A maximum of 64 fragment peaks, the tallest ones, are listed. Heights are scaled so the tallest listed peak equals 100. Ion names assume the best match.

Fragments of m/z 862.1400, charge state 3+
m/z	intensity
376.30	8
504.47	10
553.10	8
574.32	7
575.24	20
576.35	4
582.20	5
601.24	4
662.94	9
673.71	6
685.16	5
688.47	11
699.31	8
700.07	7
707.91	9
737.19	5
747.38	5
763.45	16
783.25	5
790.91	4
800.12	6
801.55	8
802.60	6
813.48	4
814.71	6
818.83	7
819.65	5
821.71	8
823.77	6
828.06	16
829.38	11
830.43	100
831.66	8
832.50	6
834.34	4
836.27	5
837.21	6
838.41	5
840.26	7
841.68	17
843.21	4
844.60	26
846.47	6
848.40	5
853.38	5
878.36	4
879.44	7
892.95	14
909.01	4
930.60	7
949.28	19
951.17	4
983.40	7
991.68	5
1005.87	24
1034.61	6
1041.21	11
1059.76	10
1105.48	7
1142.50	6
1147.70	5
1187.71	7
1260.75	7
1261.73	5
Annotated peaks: 376.30: y1 | 504.47: y2 | 575.24: y3 | 688.47: y4 | 801.55: y5 | 930.60: y6 | 1059.76: y7 | 1187.71: y8 | 662.94: y9++ | 1034.61: b7 | 1147.70: b8 | 1260.75: b9 | 699.31: b10++ | 763.45: b11++ | 828.06: b12++ | 949.28: b14++ | 1005.87: b15++ | 1041.21: b16++ | 576.35: y3 13C | 1261.73: b9 13C
Putative peptide: [TMT6plex]-SGK[Acetyl]MNMNILHQEELIAQK[TMT6plex]
Confidence: 0.99
Molecular formula: C106[13C]8H192N28[15N]2O33S2
Theoretical neutral mass: 2583.3919 Da
Precursor mass error: +2.4 ppm
Cleavages seen: 11 of 17
Source protein: SURP and G-patch domain-containing protein 1 (SUGP1, Q8IWZ8)
Residues: 25-42
Taxon: Homo sapiens
Observed mass: 2583.398 Da

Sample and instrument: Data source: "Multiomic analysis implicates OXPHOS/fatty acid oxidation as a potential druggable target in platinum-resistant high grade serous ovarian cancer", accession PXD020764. The biological source of the sample is Homo sapiens. Paired high grade serous ovarian cancer cell lines taken from three patients before and after acquiring platinum resistance were treated with carboplatin (8 and 24 hours) or vehicle, in biological triplicate, and profiled by multiomics to find pathways linked to resistance. These runs are the acetylome of the cell lines, multiplexed as six TMT-10plex groups, each with a pooled bridge channel. Recorded for this sample: material: cells; health: high grade serous ovarian cancer; extract: acetyl-lysine peptide enrichment (acetylome); multiplexed conditions: cell line pairs (platinum-sensitive and resistant), carboplatin 8 h, 24 h or vehicle, plus bridge channel. The proteins were cleaved with trypsin. Note that the data were acquired on Orbitrap Fusion with CID fragmentation. Fragment masses are of low resolution, good to about 0.5 m/z.